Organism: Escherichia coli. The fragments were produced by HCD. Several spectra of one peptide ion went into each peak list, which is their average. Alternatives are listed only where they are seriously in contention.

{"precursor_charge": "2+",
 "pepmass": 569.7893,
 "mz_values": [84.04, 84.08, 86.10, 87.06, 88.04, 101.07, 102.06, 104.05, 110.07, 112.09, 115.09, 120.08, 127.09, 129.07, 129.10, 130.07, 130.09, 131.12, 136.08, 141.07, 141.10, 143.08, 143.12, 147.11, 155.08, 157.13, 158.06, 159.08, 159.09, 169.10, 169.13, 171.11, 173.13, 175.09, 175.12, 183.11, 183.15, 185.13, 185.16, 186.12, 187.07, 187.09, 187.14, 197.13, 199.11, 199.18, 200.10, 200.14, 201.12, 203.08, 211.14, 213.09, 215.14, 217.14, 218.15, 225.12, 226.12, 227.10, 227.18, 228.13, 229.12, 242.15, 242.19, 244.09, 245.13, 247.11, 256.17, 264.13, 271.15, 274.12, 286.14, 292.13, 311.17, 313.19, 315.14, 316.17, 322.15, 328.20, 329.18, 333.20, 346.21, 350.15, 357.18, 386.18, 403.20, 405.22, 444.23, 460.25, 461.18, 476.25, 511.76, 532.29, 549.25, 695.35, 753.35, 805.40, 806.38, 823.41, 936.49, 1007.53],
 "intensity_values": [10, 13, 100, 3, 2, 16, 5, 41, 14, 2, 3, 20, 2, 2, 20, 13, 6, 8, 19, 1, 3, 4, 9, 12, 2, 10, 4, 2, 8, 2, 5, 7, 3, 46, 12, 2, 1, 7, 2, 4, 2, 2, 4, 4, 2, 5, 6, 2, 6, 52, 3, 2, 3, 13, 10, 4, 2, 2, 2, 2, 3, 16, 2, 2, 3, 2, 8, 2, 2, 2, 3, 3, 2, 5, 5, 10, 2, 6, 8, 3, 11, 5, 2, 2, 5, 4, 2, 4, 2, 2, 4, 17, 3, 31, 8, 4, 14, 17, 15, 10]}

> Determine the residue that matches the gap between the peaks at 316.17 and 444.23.
The residue matching the gap of 128.06 is glutamine (Q), residue mass 128.06.

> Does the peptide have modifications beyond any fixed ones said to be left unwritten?
Modifications to report: none.

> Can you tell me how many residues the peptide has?
Its length is 9 residues.

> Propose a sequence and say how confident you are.
MALQYWQAK (99%)

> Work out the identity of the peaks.
147.11 y1 | 218.15 y2 | 346.21 y3 | 532.29 y4 | 695.35 y5 | 823.41 y6 | 936.49 y7 | 1007.53 y8 | 203.08 b2 | 316.17 b3 | 444.23 b4 | 129.10 y1-H2O | 130.09 y1-NH3 | 200.14 y2-H2O | 201.12 y2-NH3 | 328.20 y3-H2O | 329.18 y3-NH3 | 806.38 y6-NH3 | 175.09 a2 | 157.13 internal AL-CO | 185.13 internal AL | 200.10 internal QA | 242.15 internal LQ | 264.13 internal QY-CO | 292.13 internal QY | 313.19 internal ALQ | 315.14 internal WQ | 322.15 internal YW-CO | 350.15 internal YW | 386.18 internal WQA | 405.22 internal LQY | 476.25 internal ALQY | 549.25 internal YWQA | 84.04 Imm-Q-NH3 | 84.08 Imm-K-NH3 | 86.10 Imm-L/I | 101.07 Imm-Q | 104.05 Imm-M | 136.08 Imm-Y | 159.09 Imm-W

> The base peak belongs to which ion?
m/z 86.10 is identified as Imm-L/I, representing the immonium ion of leucine or isoleucine.

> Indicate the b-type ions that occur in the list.
b2, b3 and b4.

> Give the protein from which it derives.
Adenosylmethionine-8-amino-7-oxononanoate aminotransferase (bioA, P12995), residues 122 to 130.

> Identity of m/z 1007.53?
It is y8 at m/z 1007.53: the last 8 residues (ALQYWQAK), charge 1+.